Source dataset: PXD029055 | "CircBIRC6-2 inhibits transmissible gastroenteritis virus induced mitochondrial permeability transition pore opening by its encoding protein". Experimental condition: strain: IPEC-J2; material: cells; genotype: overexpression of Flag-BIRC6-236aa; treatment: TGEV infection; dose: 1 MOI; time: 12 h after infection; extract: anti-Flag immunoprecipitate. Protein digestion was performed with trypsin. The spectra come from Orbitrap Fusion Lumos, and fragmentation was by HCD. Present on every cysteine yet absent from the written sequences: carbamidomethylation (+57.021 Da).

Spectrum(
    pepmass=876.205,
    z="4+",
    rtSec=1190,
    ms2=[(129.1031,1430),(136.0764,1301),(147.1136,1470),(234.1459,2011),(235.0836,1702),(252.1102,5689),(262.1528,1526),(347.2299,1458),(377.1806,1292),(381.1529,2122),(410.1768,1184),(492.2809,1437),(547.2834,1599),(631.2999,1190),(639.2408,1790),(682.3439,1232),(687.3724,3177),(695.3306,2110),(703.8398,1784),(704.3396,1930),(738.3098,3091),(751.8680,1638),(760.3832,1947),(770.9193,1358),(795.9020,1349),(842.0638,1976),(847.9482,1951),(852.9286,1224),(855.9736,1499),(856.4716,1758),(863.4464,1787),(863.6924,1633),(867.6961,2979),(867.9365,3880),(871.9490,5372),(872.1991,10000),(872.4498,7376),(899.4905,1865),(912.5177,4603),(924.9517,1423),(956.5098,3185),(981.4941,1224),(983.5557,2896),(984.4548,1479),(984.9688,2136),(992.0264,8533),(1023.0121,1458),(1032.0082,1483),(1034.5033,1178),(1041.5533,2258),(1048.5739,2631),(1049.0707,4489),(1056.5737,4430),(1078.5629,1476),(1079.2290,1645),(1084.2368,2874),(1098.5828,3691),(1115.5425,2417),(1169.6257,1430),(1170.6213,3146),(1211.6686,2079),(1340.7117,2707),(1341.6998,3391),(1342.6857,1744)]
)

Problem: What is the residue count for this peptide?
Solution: 32 residues long.

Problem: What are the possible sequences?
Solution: NHEEEVKGLQNQIANSGLTVELDAPKPQDLSK (confidence 99%)

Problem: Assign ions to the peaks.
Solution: prec-NH3++++ isotope 872.1991 | y19++ 992.0264 | prec-NH3++++ 2nd isotope 872.4498 | b2 252.1102 | prec-NH3++++ 871.9490 | y8 912.5177 | y20++ isotope 1049.0707 | y10 1098.5828 | y18++ 956.5098 | y6 687.3724 | b6 738.3098 | y9 983.5557 | y30+++ 1084.2368 | y12 1340.7117 | y20++ 1048.5739 | b3 381.1529 | b12-NH3++ 695.3306 | y11 1211.6686 | y2 234.1459 | b13++ 760.3832 | b12++ isotope 704.3396 | y17++ 899.4905 | b5 639.2408 | b12++ 703.8398 | y16++ isotope 856.4716 | b2-NH3 235.0836 | b13-NH3++ 751.8680 | y16++ 855.9736 | b19++ 1032.0082 | y1 147.1136 | y3 347.2299 | b19-H2O++ 1023.0121 | y9++ 492.2809 | y1-H2O 129.1031 | y22++ 1169.6257 | b17++ 924.9517 | y14++ 770.9193 | b14++ 795.9020 | b15++ 852.9286 | b18++ 981.4941 | b11-NH3++ 631.2999

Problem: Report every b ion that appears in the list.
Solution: b2, b3, b5, b6, b12, b13, b14, b15, b17, b18 and b19.